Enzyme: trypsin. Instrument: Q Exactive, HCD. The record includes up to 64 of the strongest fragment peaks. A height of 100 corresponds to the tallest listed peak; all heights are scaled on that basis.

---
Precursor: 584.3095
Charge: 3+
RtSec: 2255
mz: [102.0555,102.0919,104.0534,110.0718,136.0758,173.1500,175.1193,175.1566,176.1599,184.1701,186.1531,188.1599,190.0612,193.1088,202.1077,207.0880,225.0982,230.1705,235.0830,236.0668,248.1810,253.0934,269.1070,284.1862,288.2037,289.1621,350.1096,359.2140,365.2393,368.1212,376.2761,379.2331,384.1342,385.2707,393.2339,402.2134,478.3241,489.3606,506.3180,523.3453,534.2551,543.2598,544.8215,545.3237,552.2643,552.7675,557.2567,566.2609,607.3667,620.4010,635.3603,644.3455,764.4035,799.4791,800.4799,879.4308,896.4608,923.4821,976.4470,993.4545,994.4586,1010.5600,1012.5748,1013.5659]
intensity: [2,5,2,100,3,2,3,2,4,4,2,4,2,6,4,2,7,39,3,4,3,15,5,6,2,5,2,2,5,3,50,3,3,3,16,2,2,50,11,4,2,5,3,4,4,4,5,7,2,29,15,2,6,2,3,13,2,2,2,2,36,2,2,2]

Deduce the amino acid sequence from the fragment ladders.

Precursor m/z 584.3095 at 3+ works out to 1749.907 Da neutral mass.

y ladder (C-terminus first), start = water + proton (19.018):
y1 376.2761: +357.2583 = K(+229.16)
y2 489.3606: +113.0845 = L/I
y3 620.4010: +131.0404 = M
End of the y ladder to MH+: 1130.51 = an unresolved gap

b series, read from the N-terminus, beginning at a proton (1.007):
b1 393.2339: +392.2266 = Y with the terminal +229.16
b2 506.3180: +113.0841 = L/I
b3 635.3603: +129.0423 = E
b4 764.4035: +129.0432 = E
b5 879.4308: +115.0273 = D
b6 994.4586: +115.0278 = D

The complement of y 620.4010 lies 137.06 from b 994.4586: H

The matched peptide reads (+229.16)-YLEEDDHMIK(+229.16) and has a calculated mass of 1749.901 Da. Telling L from I takes more than these masses.

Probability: 99%
Assigned peaks:
mz,ion
376.2761,y1
489.3606,y2
620.4010,y3
379.2331,y4^2
393.2339,b1
506.3180,b2
635.3603,b3
764.4035,b4
879.4308,b5
994.4586,b6
566.2609,b7^2
976.4470,b6-18
557.2567,b7-18^2
365.2393,a1
478.3241,a2
607.3667,a3
225.0982,internal-DH-28
253.0934,internal-DH
269.1070,internal-HM
368.1212,internal-DDH
384.1342,internal-DHM
102.0555,E immonium
104.0534,M immonium
110.0718,H immonium
136.0758,Y immonium
230.1705,whole tag